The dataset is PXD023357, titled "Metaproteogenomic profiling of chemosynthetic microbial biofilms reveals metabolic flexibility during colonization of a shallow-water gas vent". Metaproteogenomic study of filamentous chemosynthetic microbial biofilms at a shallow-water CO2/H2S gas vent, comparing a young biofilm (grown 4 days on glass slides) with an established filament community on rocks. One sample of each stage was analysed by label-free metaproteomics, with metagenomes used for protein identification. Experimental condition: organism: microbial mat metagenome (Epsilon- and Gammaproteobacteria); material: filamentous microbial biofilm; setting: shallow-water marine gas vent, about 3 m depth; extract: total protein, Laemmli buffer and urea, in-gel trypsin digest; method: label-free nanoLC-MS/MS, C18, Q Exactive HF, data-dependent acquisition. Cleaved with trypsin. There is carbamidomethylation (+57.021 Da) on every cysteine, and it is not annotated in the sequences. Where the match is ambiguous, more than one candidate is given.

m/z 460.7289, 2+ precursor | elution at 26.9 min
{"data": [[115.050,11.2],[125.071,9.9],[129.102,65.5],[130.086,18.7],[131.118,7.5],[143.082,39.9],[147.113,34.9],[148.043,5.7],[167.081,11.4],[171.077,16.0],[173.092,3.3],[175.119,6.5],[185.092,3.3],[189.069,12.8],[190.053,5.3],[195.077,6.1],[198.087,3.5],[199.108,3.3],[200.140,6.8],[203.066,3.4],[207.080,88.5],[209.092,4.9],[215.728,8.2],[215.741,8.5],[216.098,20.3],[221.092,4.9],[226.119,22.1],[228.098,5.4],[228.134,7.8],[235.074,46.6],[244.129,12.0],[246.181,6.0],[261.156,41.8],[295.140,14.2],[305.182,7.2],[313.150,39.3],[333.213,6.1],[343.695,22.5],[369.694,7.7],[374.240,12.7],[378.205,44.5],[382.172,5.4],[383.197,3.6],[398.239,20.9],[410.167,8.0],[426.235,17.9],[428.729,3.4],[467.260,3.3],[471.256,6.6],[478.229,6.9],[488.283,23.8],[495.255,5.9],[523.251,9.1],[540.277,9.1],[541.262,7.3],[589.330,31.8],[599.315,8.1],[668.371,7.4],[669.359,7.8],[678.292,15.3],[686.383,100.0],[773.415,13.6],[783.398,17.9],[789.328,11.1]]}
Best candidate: M[+15.9949]SPTNINK
Posterior probability: 0.99
Theoretical neutral mass: 919.4433 Da | Intensity explained: 70% | Cleavages seen: 7 of 7 | Precursor neutral mass: 919.443 Da | Order not shown by the fragments: none
Peak assignments: y1-18 (129.102), y1-17 (130.086), y1 (147.113), internal SP-18 (167.081), b2-64 (171.077), internal SP (185.092), internal TN-18 (198.087), internal PT (199.108), internal NI-28 (200.140), a2 (207.080), internal TN (216.098), internal NI (228.134), b2 (235.074), y2-17 (244.129), y2 (261.156), internal PTN-18 (295.140), internal PTN (313.150), y6^2 (343.695), y3 (374.240), y7-18^2 (378.205), internal PTNI (426.235), parent-64^2 (428.729), y4-17 (471.256), y4 (488.283), internal PTNIN (540.277), y5 (589.330), y6-18 (668.371), y6-17 (669.359), y6 (686.383), y7 (773.415)